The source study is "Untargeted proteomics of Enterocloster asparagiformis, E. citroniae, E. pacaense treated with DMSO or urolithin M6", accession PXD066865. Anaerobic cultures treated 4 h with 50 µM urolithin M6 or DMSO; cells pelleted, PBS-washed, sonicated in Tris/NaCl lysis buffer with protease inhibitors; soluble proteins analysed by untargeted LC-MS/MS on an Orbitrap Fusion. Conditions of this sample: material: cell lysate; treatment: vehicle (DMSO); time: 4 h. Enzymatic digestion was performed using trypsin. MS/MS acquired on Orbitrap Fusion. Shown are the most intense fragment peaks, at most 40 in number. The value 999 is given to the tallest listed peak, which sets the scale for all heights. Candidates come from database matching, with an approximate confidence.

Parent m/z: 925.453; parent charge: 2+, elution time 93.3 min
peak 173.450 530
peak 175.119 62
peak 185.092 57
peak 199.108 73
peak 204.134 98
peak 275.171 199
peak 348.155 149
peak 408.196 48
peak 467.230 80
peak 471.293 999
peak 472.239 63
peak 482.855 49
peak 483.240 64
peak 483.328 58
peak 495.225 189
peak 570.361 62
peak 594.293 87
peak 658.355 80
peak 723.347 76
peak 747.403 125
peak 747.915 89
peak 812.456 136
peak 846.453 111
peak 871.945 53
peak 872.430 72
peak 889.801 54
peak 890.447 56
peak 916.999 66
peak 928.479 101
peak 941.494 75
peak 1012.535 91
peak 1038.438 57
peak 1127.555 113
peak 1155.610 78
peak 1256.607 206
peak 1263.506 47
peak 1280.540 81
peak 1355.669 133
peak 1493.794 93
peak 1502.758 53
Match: SPYFVEDAEGNAVPVAGK
Assignment confidence: 99%
Share of listed intensity explained: 61% | Bonds covered: 12 of 17 | Protein: Ferredoxin (CLOSTASPAR_05248, C0D7K1) | Species: [Clostridium] asparagiforme
Peak annotations: 185.092 b_2 | 204.134 y_2 | 275.171 y_3 | 348.155 b_3 | 467.230 a_4 | 471.293 y_5 | 495.225 b_4 | 570.361 y_6 | 594.293 b_5 | 723.347 b_6 | 812.456 y_9 | 941.494 y_10 | 1012.535 y_11 | 1038.438 b_9 | 1127.555 y_12 | 1256.607 y_13 | 1263.506 b_12-NH3 | 1280.540 b_12 | 1355.669 y_14 | 1502.758 y_15